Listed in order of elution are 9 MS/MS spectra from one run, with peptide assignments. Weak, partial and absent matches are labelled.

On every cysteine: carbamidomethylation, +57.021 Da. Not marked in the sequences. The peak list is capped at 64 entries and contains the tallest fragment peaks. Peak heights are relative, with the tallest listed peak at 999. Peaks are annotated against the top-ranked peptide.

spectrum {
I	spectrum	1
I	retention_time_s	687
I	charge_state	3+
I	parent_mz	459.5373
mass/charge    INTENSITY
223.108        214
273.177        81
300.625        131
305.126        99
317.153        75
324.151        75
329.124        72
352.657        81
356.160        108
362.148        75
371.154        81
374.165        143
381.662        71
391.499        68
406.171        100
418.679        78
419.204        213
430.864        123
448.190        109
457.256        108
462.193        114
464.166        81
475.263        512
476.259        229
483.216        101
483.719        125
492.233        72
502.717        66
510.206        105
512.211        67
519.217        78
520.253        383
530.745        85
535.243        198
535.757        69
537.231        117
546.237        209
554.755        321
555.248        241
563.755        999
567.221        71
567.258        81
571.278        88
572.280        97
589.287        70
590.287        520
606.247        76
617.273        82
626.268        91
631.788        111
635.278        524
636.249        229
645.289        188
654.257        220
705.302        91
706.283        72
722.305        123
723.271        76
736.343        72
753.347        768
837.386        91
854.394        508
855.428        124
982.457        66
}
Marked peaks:
- y_4, 475.26
- y_5, 590.29
- y_6, 753.35
- y_7, 854.39
- y_8, 982.46
- y_9(2+), 535.24
- y_10(2+), 563.76
- y_11(2+), 645.29
- y_5-H2O, 572.28
- y_8-NH3(2+), 483.22
- y_10-H2O(2+), 554.76
- y_10-NH3(2+), 555.25
- b_6-H2O, 606.25
- a_2, 223.11
- int(GSQT), 374.17
ID: SYGSQTYDN[Deamidated]GRK (prob. 95%)
Chemical formula: C57H85N17O23
Precursor error: -7.5 ppm
Neutral mass: 1375.590 Da

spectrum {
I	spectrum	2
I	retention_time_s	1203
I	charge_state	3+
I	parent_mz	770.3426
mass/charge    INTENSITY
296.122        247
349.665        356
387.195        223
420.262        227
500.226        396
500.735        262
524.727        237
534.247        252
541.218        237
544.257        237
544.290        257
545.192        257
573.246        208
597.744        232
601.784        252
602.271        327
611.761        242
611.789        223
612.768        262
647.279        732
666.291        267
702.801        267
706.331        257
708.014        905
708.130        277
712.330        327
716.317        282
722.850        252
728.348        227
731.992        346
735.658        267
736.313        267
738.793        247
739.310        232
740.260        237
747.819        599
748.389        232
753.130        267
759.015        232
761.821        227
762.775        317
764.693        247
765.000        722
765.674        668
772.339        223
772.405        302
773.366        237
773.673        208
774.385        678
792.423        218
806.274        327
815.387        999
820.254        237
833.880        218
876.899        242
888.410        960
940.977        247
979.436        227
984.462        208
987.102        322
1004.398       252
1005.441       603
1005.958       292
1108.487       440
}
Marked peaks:
- y_6(2+), 387.20
- y_7, 888.41
- y_9(2+), 544.26
- y_11(2+), 666.29
- y_12(2+), 747.82
- b_7, 716.32
- b_8, 815.39
- b_11(2+), 611.76
- b_12(2+), 647.28
- y_3-H2O, 420.26
- y_8-NH3(2+), 500.23
- y_12-NH3(2+), 739.31
- b_5-NH3, 541.22
- b_13-NH3(2+), 702.80
ID: N[Deamidated]GKEQSAVYEDAQDGYDYKK (prob. 60%); else NGKEQ[Deamidated]SAVYEDAQDGYDYKK (prob. 20%)
The peaks do not settle the modification site.
Neutral mass: 2308.006 Da

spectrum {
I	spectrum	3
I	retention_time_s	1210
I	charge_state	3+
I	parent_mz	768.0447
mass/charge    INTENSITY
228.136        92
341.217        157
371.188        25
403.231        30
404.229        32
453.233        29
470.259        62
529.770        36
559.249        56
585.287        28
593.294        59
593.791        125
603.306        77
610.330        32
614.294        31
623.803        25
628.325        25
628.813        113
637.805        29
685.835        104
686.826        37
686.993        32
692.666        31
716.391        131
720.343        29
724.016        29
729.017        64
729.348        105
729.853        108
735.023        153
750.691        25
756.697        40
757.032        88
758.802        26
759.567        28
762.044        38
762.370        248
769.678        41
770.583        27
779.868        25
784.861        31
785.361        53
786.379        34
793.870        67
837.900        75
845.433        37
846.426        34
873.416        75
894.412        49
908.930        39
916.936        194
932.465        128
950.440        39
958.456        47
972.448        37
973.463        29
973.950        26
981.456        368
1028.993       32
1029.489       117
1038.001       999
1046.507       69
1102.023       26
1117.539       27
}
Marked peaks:
- y_4, 403.23
- y_6, 603.31
- y_7, 716.39
- y_8, 845.43
- y_9, 932.47
- y_10, 1046.51
- y_11, 1117.54
- y_16(2+), 837.90
- y_17(2+), 873.42
- y_18(2+), 916.94
- y_19(2+), 981.46
- y_20(2+), 1038.00
- y_21(2+), 1102.02
- y_21(3+), 735.02
- b_2, 228.14
- b_3, 341.22
- b_4, 470.26
- b_6, 628.33
- b_11(2+), 593.29
- b_12(2+), 628.81
- b_13(2+), 685.84
- b_14(2+), 729.35
- b_15(2+), 793.87
- y_10-NH3, 1029.49
- y_12-H2O(2+), 614.29
- y_19-H2O(2+), 972.45
- y_20-H2O(2+), 1028.99
- b_4-NH3, 453.23
- b_14-H2O(2+), 720.34
- b_15-H2O(2+), 784.86
- b_15-NH3(2+), 785.36
- prec-H2O(3+), 762.04
- prec-NH3(3+), 762.37
- int(QLE), 371.19
- b_14(2+) 13C, 729.85
ID: VQLESASRN[Deamidated]AQANSEIAENAAK (prob. 75%); else VQLESASRNAQ[Deamidated]ANSEIAENAAK (prob. 20%)
The peaks do not settle the modification site.
Neutral mass: 2301.112 Da

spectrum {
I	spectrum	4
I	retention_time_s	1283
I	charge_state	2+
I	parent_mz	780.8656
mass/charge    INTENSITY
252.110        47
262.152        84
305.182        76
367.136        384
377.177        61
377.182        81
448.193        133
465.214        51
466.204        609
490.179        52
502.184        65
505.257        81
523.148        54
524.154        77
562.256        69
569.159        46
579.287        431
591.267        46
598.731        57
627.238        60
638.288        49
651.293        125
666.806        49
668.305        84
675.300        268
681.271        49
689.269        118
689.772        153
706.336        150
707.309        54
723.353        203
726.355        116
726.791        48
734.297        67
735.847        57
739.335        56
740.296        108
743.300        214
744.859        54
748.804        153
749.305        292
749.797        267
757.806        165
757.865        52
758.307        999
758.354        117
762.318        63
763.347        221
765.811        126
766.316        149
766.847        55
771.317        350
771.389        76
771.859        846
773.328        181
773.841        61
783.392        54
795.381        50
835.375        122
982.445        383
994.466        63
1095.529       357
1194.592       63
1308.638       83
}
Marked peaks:
- y_3, 305.18
- y_5, 505.26
- y_7, 706.34
- y_8, 835.38
- y_9, 982.45
- y_10, 1095.53
- y_11, 1194.59
- y_12, 1308.64
- y_13(2+), 723.35
- b_3, 367.14
- b_4, 466.20
- b_5, 579.29
- b_6, 726.36
- b_4-H2O, 448.19
- b_5-NH3, 562.26
- prec-H2O(2+), 771.86
- int(HN), 252.11
ID: N[Deamidated]HNVIFENSAEASK (prob. 95%)
Chemical formula: C66H101N19O25
Precursor error: -3.2 ppm
Neutral mass: 1559.717 Da

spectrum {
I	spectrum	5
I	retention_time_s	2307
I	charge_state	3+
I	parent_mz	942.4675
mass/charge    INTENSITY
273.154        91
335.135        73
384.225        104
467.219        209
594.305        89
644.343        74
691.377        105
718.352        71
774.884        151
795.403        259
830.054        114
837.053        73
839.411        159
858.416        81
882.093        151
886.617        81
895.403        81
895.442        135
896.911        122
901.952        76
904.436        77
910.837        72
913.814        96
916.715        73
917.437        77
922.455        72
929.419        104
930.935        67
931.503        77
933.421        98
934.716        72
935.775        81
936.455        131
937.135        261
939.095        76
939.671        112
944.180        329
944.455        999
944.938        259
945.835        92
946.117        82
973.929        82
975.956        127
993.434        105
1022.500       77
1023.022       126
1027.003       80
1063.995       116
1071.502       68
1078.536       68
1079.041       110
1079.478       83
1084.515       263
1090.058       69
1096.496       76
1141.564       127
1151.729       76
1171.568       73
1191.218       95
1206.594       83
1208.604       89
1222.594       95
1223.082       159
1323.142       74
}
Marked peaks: none
ID: unassigned
Neutral mass: 2824.381 Da

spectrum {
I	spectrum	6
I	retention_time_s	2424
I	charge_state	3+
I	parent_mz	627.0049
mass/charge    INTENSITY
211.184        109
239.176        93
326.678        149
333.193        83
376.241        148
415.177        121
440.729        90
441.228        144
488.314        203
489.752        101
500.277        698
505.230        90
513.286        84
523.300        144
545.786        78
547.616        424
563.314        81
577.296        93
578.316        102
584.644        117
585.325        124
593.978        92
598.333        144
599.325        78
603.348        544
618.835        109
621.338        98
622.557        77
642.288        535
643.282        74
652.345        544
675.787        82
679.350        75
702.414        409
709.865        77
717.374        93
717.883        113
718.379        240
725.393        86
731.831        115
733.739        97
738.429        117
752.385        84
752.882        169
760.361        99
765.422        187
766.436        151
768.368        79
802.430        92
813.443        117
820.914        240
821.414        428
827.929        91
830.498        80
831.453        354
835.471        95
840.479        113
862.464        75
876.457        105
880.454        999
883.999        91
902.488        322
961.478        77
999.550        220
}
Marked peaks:
- y_4, 488.31
- y_5, 603.35
- y_6, 702.41
- y_7, 831.45
- y_8, 902.49
- y_9, 999.55
- y_9(2+), 500.28
- y_13(2+), 752.39
- y_14(2+), 820.91
- y_14(3+), 547.62
- b_2, 239.18
- b_3, 376.24
- b_4, 523.30
- b_5, 652.35
- b_5(2+), 326.68
- b_6, 765.42
- b_7, 880.45
- b_7(2+), 440.73
- y_5-H2O, 585.33
- y_7-H2O, 813.44
- a_2, 211.18
- prec-NH3(3+), 621.34
- int(FEID), 505.23
- y_14(2+) 13C, 821.41
ID: [Delta:H(2)C(2)]-VIHFEIDPAEVDKNVK (prob. 80%)
Neutral mass: 1877.993 Da

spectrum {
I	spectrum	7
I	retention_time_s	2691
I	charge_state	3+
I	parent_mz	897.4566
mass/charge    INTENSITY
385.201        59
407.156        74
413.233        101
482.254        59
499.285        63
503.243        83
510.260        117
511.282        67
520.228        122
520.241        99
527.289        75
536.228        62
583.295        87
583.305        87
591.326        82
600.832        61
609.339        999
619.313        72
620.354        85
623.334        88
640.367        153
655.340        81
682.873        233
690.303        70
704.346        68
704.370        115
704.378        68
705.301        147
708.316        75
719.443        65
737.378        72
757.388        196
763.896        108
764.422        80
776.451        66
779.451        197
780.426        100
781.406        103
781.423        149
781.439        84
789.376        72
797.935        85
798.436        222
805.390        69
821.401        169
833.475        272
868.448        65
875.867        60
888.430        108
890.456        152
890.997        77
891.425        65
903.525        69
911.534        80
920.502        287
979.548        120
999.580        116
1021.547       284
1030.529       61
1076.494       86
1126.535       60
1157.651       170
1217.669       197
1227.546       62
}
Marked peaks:
- y_6, 620.35
- y_8, 776.45
- y_9, 833.48
- y_10, 920.50
- y_11, 1021.55
- y_11(2+), 511.28
- y_13, 1217.67
- y_13(2+), 609.34
- y_14(2+), 682.87
- b_7, 708.32
- b_8, 821.40
- b_12, 1227.55
- y_13-NH3(2+), 600.83
- y_16-NH3(2+), 781.41
- b_7-H2O, 690.30
- int(GSFD), 407.16
ID: GTFN[Deamidated]TSVLGSFDVFPVTSGGVTTLTGK (prob. 80%)
Neutral mass: 2689.348 Da

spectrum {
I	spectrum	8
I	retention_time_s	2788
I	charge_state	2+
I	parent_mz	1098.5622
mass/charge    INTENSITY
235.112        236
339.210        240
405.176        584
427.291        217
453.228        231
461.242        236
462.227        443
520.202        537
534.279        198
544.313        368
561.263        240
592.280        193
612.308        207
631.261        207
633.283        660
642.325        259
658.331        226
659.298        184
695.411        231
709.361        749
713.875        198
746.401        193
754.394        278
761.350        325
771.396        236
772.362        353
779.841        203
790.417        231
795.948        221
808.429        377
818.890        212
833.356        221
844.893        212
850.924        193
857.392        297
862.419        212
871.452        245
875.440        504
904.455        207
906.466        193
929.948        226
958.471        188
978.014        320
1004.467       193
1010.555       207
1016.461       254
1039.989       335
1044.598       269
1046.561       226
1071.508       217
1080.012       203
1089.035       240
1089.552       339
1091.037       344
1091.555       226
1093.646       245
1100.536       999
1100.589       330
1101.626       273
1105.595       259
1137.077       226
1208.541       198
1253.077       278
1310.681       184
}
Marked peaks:
- y_4, 461.24
- y_6, 709.36
- y_7, 808.43
- y_18(2+), 978.01
- b_3, 405.18
- b_4, 520.20
- b_5, 633.28
- b_6, 761.35
- y_7-H2O, 790.42
- b_7-NH3, 857.39
- b_10-H2O, 1071.51
- prec-H2O(2+), 1089.55
ID: [Delta:H(2)C(2)]-SQYDIQLGSAVSLVFTTANR (prob. 40%)
Neutral mass: 2195.110 Da

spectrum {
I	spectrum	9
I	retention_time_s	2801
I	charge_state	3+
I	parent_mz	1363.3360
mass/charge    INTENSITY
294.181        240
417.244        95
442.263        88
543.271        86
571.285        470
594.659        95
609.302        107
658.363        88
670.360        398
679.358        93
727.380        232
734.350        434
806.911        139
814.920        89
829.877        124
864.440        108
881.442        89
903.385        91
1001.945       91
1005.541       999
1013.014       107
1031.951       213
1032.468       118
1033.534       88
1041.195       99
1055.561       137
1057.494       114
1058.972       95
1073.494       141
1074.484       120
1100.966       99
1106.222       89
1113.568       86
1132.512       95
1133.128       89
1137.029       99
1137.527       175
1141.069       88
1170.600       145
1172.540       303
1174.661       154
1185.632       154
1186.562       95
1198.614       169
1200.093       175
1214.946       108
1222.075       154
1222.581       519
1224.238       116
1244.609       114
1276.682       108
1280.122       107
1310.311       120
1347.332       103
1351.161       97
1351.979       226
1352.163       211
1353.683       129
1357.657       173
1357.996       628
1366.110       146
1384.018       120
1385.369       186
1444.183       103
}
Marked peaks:
- y_2, 294.18
- y_4, 571.29
- y_5, 734.35
- y_9, 1185.63
- y_13(2+), 814.92
- y_14(2+), 864.44
- y_18(2+), 1055.56
- y_21(2+), 1198.61
- b_4, 442.26
- b_6, 670.36
- b_7, 727.38
- b_11, 1057.49
ID: TIINPMGSDGAEAISSM[Oxidation]GNDTPLAVLSDQPQLLYNYFK via the M+1 peak (prob. 50%); else TIINPM[Oxidation]GSDGAEAISSMGNDTPLAVLSDQPQLLYNYFK via the M+1 peak (prob. 35%)
The peaks do not settle the modification site.
Neutral mass: 4086.986 Da (M+1 peak)

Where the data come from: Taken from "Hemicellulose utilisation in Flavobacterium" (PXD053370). Source species: Flavobacterium sp. F52. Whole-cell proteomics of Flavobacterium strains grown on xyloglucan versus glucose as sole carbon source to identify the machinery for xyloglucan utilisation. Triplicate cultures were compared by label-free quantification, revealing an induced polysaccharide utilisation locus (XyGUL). Recorded for this sample: strain: DSM2064 (UW101); material: whole cells; medium: minimal A medium with xyloglucan. Cleaved with trypsin. The data come from Orbitrap Fusion.